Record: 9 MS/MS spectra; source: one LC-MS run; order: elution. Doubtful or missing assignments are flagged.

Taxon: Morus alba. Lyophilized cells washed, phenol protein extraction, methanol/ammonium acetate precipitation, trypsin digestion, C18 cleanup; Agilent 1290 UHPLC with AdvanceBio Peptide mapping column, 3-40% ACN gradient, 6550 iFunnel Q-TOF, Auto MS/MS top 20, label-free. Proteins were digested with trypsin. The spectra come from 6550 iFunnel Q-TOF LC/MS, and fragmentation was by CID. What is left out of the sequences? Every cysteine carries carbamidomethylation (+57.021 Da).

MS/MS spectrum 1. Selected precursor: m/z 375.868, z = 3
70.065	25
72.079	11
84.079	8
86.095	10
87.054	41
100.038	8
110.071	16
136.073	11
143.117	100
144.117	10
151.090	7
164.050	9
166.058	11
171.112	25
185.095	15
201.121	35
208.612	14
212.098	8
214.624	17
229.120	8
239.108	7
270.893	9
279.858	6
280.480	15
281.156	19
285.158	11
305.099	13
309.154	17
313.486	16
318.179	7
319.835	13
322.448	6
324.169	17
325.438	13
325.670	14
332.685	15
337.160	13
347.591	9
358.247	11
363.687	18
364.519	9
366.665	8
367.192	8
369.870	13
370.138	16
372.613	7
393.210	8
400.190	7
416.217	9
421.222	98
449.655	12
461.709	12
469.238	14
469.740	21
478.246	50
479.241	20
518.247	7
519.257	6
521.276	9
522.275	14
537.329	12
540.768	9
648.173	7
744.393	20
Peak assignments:
y5++ 324.169
y6 +P 744.393
y7++ +P 421.222
y8++ +N 478.246
b2 +GL 171.112
b3 +N 285.158
y6-H2O++ 363.687
y8-H2O++ 469.238
y8-NH3++ 469.740
a2 143.117
prec-H2O+++ 369.870
int(NPP) 309.154
immonium P 70.065
immonium L/I 86.095
immonium N 87.054
immonium H 110.071
Candidates:
* GLNPPHTHPR - very weak

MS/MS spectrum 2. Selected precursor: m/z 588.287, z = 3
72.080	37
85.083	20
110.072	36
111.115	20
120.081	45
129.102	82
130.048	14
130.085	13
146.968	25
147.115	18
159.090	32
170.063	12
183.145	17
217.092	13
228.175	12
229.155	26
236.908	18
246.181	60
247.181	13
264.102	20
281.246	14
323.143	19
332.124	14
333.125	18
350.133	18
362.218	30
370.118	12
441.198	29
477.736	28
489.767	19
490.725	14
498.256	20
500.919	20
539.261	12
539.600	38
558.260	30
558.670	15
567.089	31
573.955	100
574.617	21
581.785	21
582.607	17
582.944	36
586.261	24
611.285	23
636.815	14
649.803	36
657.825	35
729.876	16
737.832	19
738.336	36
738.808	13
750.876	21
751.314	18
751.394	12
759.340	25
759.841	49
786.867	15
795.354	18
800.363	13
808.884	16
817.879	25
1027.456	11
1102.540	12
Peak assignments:
y1 +K 147.115
y2 +V 246.181
y10++ 657.825
y12++ +SV 750.876
y12+++ 500.919
y13+++ +D 539.261
b3 +FDS 350.133
b5 +VH 586.261
b12++ 759.340
b13++ +V 808.884
y1-H2O 129.102
y1-NH3 130.085
y2-NH3 229.155
y8-H2O 1102.540
b3-H2O 332.124
b13-NH3++ 800.363
prec-NH3+++ 582.607
immonium V 72.080
immonium H 110.072
immonium F 120.081
immonium W 159.090
prec-NH3+++ iso1 582.944
Candidates:
* FDSVHGQWK(carb)HHDVK - very weak

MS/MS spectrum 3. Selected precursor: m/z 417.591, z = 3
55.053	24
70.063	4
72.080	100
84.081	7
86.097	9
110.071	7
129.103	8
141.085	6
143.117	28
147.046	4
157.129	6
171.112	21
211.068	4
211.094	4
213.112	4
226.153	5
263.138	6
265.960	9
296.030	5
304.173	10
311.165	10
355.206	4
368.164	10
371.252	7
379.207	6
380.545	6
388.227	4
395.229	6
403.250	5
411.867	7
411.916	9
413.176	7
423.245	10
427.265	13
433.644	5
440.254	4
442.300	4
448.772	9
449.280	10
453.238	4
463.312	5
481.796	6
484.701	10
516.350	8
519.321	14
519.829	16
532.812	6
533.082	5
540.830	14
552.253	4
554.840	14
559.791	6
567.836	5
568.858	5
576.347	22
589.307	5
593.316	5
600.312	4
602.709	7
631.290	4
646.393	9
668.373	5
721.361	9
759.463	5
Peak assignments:
y6 646.393
y7 +L 759.463
y8++ +H 448.772
y10++ +AL 540.830
y11++ +A 576.347
b2 +VA 171.112
y8-NH3++ 440.254
y11-NH3++ 567.836
a2 143.117
prec-NH3+++ 411.916
int(LSKL) 442.300
immonium V 72.080
immonium K-NH3 84.081
immonium L/I 86.097
immonium H 110.071
Candidates:
* VAALHLSKLGAK(carb) - very weak
* VAALHLSK(carb)LGAK - very weak
These differ only in where the modification sits.

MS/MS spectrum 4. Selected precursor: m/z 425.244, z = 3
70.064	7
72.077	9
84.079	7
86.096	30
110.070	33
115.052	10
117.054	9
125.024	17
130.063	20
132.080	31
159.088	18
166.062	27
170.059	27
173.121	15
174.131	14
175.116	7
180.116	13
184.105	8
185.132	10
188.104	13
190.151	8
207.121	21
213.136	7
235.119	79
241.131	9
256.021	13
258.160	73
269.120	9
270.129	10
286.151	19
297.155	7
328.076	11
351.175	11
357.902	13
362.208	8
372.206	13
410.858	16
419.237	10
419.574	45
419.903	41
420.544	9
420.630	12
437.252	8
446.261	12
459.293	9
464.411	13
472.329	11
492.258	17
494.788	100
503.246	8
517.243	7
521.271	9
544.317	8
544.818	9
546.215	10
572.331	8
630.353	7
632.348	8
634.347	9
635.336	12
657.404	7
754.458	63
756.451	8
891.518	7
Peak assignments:
y1 +R 175.116
y4 +AIL 472.329
y7 +GGA 657.404
y8 +P 754.458
y9 +H 891.518
y9++ 446.261
y10++ +P 494.788
y11++ +V 544.317
b2 +WV 286.151
a2 258.160
prec-H2O+++ 419.237
prec-NH3+++ 419.574
immonium P 70.064
immonium L/I 86.096
immonium H 110.070
y11++ iso1 544.818
Candidates:
* WVPHPGGAAILR - very strong

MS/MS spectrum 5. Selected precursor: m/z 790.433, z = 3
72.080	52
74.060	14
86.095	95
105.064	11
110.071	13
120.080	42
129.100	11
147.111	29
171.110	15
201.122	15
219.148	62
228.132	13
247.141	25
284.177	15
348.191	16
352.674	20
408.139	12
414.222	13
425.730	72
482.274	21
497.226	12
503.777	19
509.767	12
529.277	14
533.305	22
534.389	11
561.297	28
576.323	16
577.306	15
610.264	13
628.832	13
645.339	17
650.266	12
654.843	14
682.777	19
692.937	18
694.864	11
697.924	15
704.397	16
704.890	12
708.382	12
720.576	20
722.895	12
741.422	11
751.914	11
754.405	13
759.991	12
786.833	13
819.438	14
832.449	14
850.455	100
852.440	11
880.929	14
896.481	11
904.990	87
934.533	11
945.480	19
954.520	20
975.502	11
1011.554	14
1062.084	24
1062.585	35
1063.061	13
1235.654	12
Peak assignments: no assignments
Candidates: unassigned

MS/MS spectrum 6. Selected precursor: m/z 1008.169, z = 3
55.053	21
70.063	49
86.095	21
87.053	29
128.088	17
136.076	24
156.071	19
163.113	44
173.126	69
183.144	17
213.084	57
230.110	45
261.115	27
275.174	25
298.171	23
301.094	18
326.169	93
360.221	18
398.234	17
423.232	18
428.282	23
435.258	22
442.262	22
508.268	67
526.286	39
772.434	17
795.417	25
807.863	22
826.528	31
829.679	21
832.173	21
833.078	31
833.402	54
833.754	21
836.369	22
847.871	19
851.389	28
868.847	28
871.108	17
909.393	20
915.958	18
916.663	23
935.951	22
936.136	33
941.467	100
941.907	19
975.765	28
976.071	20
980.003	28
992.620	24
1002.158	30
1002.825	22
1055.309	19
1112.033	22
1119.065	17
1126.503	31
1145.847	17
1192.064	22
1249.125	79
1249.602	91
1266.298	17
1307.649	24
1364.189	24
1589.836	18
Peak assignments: no assignments
Candidates: no peptide assigned

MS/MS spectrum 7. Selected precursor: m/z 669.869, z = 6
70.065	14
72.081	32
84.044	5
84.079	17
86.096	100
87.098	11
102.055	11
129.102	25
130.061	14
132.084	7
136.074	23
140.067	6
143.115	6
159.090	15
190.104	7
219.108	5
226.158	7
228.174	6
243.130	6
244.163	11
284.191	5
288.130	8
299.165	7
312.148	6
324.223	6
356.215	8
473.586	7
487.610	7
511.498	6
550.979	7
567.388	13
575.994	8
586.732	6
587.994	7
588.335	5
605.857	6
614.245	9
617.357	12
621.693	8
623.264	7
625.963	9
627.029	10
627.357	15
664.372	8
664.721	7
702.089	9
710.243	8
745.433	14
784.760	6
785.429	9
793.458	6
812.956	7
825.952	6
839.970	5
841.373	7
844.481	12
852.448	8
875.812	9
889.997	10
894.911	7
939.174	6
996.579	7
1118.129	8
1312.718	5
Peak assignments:
y2 +PK 244.163
y5 +PIL 567.388
y7 +NY 844.481
b2 +KV 228.174
b15+++ 550.979
b16++ +Q 889.997
b19+++ +VIL 702.089
b23++ 1312.718
y1-H2O 129.102
b11-NH3++ 617.357
int(TW) 288.130
int(ILE) 356.215
immonium P 70.065
immonium V 72.081
immonium E-H2O 84.044
immonium K-NH3 84.079
immonium L/I 86.096
immonium E 102.055
immonium Y 136.074
immonium W 159.090
Candidates:
* KVPVLVHHDKPLAESQVILEYIDETWENYPILPK at M+1 - very weak
* KVPVLVHHN(deam)KPLAESQVILEYIDETWENYPILPK at M+1 - very weak
* KVPVLVHHNKPLAESQVILEYIDETWENYPILPK at M+2 - very weak

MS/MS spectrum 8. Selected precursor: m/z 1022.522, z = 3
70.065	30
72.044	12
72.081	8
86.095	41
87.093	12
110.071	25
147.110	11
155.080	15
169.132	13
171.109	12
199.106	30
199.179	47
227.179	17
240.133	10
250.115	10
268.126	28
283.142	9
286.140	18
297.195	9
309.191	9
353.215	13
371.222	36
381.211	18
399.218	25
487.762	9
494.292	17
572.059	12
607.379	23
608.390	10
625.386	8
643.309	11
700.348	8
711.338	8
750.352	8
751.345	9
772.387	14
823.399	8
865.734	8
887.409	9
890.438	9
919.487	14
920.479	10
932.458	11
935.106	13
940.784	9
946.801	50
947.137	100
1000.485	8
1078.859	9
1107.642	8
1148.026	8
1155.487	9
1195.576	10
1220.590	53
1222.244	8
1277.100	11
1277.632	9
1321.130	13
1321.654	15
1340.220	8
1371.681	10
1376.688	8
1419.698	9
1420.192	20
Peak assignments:
y8 919.487
y20++ 1220.590
y24++ 1419.698
y24+++ 946.801
b2 +LL 227.179
b6 625.386
b5-H2O 494.292
b6-H2O 607.379
b17-H2O++ 1000.485
a2 199.179
int(QPG) 283.142
int(PTS) 286.140
int(PYDFNI) 750.352
immonium P 70.065
immonium V 72.081
immonium L/I 86.095
immonium H 110.071
y24+++ iso1 947.137
y24++ iso1 1420.192
Candidates:
* LLPTSIPYDFNIHIMDFQPGEYLNVK at M+1 - very weak

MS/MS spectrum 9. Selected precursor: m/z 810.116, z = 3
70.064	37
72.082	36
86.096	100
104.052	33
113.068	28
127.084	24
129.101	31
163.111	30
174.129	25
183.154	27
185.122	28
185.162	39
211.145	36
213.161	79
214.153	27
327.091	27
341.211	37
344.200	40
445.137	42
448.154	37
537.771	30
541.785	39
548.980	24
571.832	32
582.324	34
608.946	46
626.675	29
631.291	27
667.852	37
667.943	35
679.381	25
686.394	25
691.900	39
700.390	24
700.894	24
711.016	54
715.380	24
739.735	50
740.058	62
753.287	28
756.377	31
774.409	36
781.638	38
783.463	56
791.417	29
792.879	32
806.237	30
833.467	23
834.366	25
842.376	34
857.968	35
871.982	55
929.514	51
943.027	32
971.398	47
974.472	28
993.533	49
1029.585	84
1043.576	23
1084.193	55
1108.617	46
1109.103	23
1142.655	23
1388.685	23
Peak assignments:
y6 686.394
y7 +F 833.467
y9 +PV 1029.585
y10 +L 1142.655
y10++ 571.832
y16++ 929.514
y18++ +GA 993.533
y20++ +MV 1108.617
b2 +LV 213.161
b3 +M 344.200
b13++ 700.390
b16++ +PVF 871.982
a2 185.162
immonium P 70.064
immonium V 72.082
immonium L/I 86.096
immonium M 104.052
b13++ iso1 700.894
Candidates:
* LVMVGAPEKPLELPVFPLLMGR with a sodium ion in place of a proton (+21.982 Da); the site is not settled - weak